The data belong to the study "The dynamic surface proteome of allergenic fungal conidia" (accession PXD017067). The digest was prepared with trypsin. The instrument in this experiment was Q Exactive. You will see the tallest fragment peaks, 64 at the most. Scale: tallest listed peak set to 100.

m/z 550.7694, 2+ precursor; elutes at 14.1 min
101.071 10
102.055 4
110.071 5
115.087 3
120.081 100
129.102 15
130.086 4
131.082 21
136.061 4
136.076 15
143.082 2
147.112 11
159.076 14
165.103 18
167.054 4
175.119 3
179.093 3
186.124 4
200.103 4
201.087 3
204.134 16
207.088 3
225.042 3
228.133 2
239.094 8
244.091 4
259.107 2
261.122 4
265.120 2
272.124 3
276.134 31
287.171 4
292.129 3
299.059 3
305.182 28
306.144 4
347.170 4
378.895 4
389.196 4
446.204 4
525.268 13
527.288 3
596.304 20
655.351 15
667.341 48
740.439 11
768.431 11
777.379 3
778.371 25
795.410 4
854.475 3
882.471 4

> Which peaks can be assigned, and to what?
147.11: y_1 +K, 204.13: y_2 +G, 305.18: y_3 +T, 525.27: y_5 +GY, 596.30: y_6 +A, 667.34: y_7 +A, 159.08: b_2 +SA, 306.14: b_3 +F, 129.10: y_1-18, 130.09: y_1-17, 186.12: y_2-18, 287.17: y_3-18, 778.37: y_8-17, 389.20: y_8-18^2, 131.08: a_2, 115.09: int AA-28, 143.08: int AA, 200.10: int QA, 265.12: int YT, 276.13: int FQ, 292.13: int AGY, 347.17: int AFQ, 101.07: Q immonium, 120.08: F immonium, 136.08: Y immonium

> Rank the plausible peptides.
SAFQAAGYTGK (prob. 90%)

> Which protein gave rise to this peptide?
Probable beta-glucosidase btgE (btgE, Q4WC60, Aspergillus fumigatus), residues 426 to 436.

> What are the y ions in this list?
y1, y2, y3, y5, y6 and y7.

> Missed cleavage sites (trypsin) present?
There are none.